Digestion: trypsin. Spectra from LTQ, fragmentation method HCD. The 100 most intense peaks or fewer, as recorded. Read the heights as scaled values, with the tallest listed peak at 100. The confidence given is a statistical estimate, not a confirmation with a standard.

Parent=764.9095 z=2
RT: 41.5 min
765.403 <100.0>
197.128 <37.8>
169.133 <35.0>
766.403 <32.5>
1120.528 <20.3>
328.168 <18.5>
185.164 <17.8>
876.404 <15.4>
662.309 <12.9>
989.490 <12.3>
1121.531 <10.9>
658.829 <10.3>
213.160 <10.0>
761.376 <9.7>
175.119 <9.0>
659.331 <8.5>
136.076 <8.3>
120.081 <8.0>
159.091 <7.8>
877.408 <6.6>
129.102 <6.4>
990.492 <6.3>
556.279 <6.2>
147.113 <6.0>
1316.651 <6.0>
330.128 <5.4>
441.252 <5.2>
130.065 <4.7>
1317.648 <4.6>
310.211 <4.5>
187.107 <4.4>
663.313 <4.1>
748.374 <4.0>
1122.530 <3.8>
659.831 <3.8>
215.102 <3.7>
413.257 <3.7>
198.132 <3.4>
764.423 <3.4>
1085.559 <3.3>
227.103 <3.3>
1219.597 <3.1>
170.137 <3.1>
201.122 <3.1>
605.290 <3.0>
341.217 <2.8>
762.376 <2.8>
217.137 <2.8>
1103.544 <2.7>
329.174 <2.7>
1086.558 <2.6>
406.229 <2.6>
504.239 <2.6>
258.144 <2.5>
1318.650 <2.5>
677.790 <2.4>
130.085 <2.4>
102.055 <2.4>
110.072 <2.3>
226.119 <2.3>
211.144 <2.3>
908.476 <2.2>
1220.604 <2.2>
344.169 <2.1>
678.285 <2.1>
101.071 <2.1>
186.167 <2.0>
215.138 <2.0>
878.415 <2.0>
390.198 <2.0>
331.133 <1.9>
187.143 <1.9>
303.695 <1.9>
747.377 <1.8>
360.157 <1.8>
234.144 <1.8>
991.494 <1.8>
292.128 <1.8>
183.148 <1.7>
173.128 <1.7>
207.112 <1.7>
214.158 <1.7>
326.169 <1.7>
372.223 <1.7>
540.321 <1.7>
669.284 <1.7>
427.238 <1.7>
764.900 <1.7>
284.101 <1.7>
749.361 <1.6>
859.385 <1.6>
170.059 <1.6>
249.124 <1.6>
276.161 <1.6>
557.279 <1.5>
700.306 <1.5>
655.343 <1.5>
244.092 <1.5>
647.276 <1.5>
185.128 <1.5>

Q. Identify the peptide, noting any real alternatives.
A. VLPVMIDVGTNNEK [99%]

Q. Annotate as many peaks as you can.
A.
102.055	imm(E)
129.102	y1-H2O
130.085	y1-NH3
147.113	y1
185.164	a2
186.167	a2 isotope
213.160	b2
258.144	y2-H2O
310.211	b3
328.168	internal PVM
329.174	internal PVM isotope
360.157	internal MID
390.198	y3
441.252	internal LPVM
504.239	y4
540.321	b5
556.279	internal PVMID
557.279	internal PVMID isotope
605.290	y5
655.343	internal PVMIDV
658.829	y12(2+)
659.331	y12(2+) isotope
659.831	y12(2+) 2nd isotope
662.309	y6
663.313	y6 isotope
761.376	y7
762.376	y7 isotope
764.900	parent(2+)
859.385	y8-NH3
876.404	y8
877.408	y8 isotope
878.415	y8 2nd isotope
989.490	y9
990.492	y9 isotope
991.494	y9 2nd isotope
1120.528	y10
1121.531	y10 isotope
1122.530	y10 2nd isotope
1219.597	y11
1220.604	y11 isotope
1316.651	y12
1317.648	y12 isotope
1318.650	y12 2nd isotope

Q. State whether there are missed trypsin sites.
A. It has none.

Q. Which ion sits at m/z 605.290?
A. m/z 605.290 is identified as y5, representing the last 5 residues (TNNEK), charge 1+.